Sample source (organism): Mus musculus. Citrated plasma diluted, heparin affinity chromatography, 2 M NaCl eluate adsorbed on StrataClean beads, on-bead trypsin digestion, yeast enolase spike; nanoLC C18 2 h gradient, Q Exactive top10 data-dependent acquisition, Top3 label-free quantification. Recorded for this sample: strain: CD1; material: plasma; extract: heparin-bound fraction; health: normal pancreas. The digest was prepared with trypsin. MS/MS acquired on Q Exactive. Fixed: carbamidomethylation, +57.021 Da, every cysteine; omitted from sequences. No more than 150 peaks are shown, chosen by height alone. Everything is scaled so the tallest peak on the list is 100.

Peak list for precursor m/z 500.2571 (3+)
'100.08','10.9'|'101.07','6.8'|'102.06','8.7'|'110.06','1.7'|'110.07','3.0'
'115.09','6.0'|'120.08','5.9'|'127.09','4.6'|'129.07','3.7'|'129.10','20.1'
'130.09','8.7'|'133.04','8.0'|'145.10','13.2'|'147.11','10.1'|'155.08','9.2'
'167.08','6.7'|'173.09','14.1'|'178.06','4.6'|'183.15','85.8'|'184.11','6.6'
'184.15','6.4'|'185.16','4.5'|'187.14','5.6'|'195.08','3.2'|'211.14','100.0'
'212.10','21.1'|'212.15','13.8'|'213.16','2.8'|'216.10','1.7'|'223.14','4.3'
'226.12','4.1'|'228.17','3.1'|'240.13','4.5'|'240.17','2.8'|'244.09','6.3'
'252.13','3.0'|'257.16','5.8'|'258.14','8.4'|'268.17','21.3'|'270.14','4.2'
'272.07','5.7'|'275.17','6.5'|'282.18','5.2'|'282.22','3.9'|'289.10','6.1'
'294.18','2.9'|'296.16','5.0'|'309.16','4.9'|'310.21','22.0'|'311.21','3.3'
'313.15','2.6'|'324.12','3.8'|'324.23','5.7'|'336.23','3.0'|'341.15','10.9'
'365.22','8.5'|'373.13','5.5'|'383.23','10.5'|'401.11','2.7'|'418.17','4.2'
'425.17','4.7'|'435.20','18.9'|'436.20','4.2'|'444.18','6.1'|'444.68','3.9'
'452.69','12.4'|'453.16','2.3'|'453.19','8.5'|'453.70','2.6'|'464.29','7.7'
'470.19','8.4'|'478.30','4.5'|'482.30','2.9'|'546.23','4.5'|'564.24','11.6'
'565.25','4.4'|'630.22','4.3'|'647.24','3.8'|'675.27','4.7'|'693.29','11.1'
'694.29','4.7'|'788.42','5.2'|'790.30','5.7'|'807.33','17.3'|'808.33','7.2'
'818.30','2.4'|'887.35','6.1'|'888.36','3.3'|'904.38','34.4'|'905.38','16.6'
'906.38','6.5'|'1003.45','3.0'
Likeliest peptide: ATIPLVPNEECQK
Confidence: firm
Modifications: only the fixed ones
Molecular formula: C64H107N17O22S
Theoretical neutral mass: 1497.7497 Da
Precursor error: -0.2 ppm
Matched intensity: 51%
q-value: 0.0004
Observed mass: 1497.749 Da
Stretches of unproven order: A1-T2, I3-P4
Peak identities: 101.07 is Imm-Q; 102.06 is Imm-E; 129.10 is y1-18; 130.09 is y1-17; 133.04 is Imm-C(cam); 145.10 is a2; 147.11 is y1; 155.08 is b2-18; 173.09 is b2; 257.16 is y2-18; 258.14 is y2-17; 268.17 is b3-18; 275.17 is y2; 310.21 is PLV internal; 311.21 is PLV internal 13C; 324.23 is IPL internal; 341.15 is PNE internal; 365.22 is b4-18; 373.13 is NEE internal; 383.23 is b4; 418.17 is y3-17; 435.20 is y3; 436.20 is y3 13C; 444.18 is y7-17^2; 444.68 is y7-17^2 13C; 452.69 is y7^2; 453.19 is y7^2 13C; 453.70 is y7^2 13C2; 470.19 is PNEE internal; 478.30 is b5-18; 546.23 is y4-18; 564.24 is y4; 565.25 is y4 13C; 630.22 is PNEEC internal; 675.27 is y5-18; 693.29 is y5; 694.29 is y5 13C; 790.30 is y6-17; 807.33 is y6; 808.33 is y6 13C; 887.35 is y7-17; 888.36 is y7-17 13C; 904.38 is y7; 905.38 is y7 13C; 906.38 is y7 13C2; 1003.45 is y8